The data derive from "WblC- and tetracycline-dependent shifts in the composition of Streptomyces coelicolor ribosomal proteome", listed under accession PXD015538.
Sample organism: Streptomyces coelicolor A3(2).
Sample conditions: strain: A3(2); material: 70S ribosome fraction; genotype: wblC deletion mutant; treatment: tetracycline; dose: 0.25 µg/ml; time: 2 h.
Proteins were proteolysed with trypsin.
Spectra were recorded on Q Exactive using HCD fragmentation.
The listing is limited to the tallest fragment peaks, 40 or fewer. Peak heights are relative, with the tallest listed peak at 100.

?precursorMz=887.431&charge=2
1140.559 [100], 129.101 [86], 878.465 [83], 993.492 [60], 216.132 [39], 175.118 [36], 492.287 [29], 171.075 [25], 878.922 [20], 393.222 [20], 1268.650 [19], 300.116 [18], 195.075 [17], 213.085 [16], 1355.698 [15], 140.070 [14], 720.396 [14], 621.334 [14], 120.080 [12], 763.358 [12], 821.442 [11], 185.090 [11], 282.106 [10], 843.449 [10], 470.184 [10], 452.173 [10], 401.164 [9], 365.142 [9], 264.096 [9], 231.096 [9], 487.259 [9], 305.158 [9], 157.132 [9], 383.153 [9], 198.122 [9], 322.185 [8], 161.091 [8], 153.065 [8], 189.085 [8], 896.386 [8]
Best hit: ETSTSKFDGTVEVAFR
Assignment confidence: firm
Molecular formula: C77H120N20O28 | Calculated mass: 1772.8581 Da | Share of listed intensity explained: 73% | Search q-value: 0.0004 | Protein match: Large ribosomal subunit protein uL1 (rplA, P48950) | Position in protein: 32-47 | Neutral mass: 1772.847 Da | Residues the ladder does not order: E1-T2, S3-T4
Assignments: 120.080 [Imm-F] | 161.091 [int TS-CO] | 171.075 [int TS-H2O] | 175.118 [y1] | 189.085 [int TS] | 198.122 [int SK-H2O] | 213.085 [b2-H2O] | 216.132 [int SK] | 231.096 [b2] | 300.116 [b3-H2O] | 305.158 [y2-NH3] | 322.185 [y2] | 393.222 [y3] | 401.164 [b4-H2O] | 492.287 [y4] | 621.334 [y5] | 720.396 [y6] | 763.358 [b7-H2O] | 821.442 [y7] | 878.465 [y8] | 878.922 [precursor-NH3^2] | 896.386 [b8] | 993.492 [y9] | 1140.559 [y10] | 1268.650 [y11] | 1355.698 [y12]